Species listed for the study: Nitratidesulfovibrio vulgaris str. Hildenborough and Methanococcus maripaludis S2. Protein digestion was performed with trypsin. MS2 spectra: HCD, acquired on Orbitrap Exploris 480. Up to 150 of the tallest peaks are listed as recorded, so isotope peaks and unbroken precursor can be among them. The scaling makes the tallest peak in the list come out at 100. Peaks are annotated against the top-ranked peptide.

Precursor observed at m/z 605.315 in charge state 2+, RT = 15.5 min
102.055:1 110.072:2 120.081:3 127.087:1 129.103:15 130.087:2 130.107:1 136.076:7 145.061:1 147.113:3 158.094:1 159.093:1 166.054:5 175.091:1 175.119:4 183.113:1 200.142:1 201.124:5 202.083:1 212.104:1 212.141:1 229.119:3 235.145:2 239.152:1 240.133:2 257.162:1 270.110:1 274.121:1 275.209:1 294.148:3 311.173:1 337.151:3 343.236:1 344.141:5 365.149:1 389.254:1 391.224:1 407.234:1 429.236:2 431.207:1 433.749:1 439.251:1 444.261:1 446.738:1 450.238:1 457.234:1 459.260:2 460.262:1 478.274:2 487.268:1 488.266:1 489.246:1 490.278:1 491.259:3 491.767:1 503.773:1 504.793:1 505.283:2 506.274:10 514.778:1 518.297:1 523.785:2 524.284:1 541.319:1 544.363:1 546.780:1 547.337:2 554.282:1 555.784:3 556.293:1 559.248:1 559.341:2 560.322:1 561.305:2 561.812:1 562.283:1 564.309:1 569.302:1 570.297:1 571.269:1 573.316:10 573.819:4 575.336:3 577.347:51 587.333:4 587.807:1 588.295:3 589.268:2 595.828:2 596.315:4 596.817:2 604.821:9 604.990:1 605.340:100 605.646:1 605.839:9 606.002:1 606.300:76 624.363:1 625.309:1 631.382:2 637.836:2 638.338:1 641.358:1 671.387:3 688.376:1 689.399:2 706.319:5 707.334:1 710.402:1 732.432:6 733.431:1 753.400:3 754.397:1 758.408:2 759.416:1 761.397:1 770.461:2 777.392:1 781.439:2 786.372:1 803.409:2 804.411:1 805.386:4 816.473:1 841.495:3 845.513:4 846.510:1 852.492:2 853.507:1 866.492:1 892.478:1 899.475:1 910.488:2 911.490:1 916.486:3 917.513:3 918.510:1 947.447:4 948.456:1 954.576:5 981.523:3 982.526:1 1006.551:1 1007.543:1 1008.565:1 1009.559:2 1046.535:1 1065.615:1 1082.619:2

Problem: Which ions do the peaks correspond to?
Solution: 166.05 is y1, 294.15 is y2, 407.23 is y3, 478.27 is y4, 625.31 is y5, 753.40 is y6, 866.49 is y7, 433.75 is y7(2+), 981.52 is y8, 491.26 is y8(2+), 555.78 is y9(2+), 229.12 is b2, 344.14 is b3, 457.23 is b4, 803.41 is b7, 916.49 is b8, 343.24 is y3-64, 460.26 is y4-18, 917.51 is y8-64, 459.26 is y8-64(2+), 523.79 is y9-64(2+), 546.78 is y9-18(2+), 786.37 is b7-17, 852.49 is b8-64, 899.48 is b8-17, 450.24 is b8-17(2+), 201.12 is a2, 429.24 is a4, 573.32 is p-64(2+), 596.32 is p-18(2+), 102.06 is Imm-E, 524.28 is y9-64(2+) 13C, 573.82 is p-64(2+) 13C, 596.82 is p-18(2+) 13C, 754.40 is y6 13C, 804.41 is b7 13C, 918.51 is y8-64 13C, 982.53 is y8 13C

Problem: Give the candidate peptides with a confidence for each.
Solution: VEDIKM(+15.99)ALKM(+15.99), very strong, 99%

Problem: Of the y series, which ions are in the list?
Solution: y1, y2, y3, y4, y5, y6, y7, y8 and y9.

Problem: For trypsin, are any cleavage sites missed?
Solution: 2 missed, following K5 and K9.

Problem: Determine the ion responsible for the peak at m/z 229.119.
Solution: You are looking at b2 at m/z 229.119, which corresponds to the first 2 residues (VE), charge 1+.